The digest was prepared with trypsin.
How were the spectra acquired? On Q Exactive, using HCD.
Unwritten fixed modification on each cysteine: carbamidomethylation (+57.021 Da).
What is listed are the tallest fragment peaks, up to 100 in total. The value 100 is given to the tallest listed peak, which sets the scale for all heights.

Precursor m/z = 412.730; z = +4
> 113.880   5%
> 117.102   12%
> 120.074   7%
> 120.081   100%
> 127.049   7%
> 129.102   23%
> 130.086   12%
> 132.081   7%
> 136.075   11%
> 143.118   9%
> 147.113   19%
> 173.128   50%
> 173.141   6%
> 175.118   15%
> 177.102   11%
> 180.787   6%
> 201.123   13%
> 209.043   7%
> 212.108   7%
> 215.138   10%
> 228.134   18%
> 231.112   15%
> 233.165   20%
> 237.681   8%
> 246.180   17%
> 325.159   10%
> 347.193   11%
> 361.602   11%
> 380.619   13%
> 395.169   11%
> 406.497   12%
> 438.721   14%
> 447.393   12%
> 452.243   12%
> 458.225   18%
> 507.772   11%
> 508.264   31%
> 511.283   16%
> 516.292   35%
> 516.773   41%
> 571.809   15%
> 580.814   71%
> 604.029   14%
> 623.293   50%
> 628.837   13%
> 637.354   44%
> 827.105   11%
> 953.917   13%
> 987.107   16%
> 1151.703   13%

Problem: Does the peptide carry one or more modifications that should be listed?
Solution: No, there is none to report.

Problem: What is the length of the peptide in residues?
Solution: It has 13 residues.

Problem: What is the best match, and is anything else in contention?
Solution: VQFLELNMRRDVK (99%)

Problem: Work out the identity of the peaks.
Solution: 147.11 = y1, 246.18 = y2, 516.29 = y8^2, 580.81 = y9^2, 637.35 = y10^2, 228.13 = b2, 129.10 = y1-H2O, 130.09 = y1-NH3, 571.81 = y9-H2O^2, 628.84 = y10-NH3^2, 120.08 = imm. F

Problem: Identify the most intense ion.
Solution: The m/z 120.081 peak is imm. F, meaning the immonium ion of phenylalanine.

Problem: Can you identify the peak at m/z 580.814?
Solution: Peak at m/z 580.814, assigned y9^2: the last 9 residues (ELNMRRDVK), charge 2+.